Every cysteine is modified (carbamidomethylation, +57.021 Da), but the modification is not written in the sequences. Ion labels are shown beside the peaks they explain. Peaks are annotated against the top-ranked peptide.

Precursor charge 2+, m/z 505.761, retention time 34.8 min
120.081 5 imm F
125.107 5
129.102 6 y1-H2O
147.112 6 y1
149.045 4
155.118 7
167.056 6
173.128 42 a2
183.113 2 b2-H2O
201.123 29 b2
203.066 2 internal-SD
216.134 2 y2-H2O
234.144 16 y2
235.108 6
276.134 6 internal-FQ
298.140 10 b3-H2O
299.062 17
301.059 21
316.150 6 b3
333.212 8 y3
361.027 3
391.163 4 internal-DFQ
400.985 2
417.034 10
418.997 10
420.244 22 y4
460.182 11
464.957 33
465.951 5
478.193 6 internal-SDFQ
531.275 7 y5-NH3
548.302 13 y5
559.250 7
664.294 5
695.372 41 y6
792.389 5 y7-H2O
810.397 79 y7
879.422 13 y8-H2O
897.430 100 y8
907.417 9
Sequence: LSDFQSVSK
Est. probability: 0.99
Formula: C44H71N11O16
Calculated monoisotopic mass: 1009.5080 Da
Bond coverage: 8 of 8
From protein: Oxidative stress-responsive serine-rich protein 1 (OSER1, Q9NX31)
Location: 182-190
Precursor neutral mass: 1009.507 Da
Order taken from the database: none

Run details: Organism of origin: Homo sapiens. Ion dissociation was performed by HCD.